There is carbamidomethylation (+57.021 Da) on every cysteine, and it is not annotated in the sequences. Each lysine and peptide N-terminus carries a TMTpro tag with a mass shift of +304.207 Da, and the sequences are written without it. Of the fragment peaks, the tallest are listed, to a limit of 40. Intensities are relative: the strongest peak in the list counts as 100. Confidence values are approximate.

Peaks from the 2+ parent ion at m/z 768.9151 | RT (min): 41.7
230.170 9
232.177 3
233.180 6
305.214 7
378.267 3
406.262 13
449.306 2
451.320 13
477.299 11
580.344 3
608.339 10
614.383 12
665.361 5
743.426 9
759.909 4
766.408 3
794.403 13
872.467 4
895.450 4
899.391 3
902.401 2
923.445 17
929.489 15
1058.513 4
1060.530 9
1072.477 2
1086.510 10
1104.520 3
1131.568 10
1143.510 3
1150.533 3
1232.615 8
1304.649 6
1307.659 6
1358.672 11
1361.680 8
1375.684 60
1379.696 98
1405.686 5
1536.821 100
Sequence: TAMGEEYK 99%
Chemical formula: C55[13C]14H111N11[15N]4O21S
Monoisotopic mass: 1535.8151 Da
Error: +0.4 ppm
Matched intensity: 54%
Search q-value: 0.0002
Precursor neutral mass: 1535.816 Da
Stretches of unproven order: none
Assignments:
305.214: intact tag
378.267: a1
406.262: b1
449.306: a2
451.320: y1
477.299: b2
580.344: a3
608.339: b3
614.383: y2
665.361: b4
743.426: y3
759.909: p-H2O²⁺
766.408: a5
794.403: b5
872.467: y4
895.450: a6
923.445: b6
929.489: y5
1058.513: a7
1060.530: y6
1086.510: b7
1131.568: y7
1536.821: p

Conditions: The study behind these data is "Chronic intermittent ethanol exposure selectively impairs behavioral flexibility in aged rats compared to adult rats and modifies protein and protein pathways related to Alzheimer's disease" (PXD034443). Source species: Rattus norvegicus. Experimental condition: material: hippocampus; time: aged (70 weeks old at start); tmt mix: ethanol gavage and water gavage rats; fraction: 22. The proteins underwent trypsin digestion. Measurements were performed with Q Exactive HF as the instrument.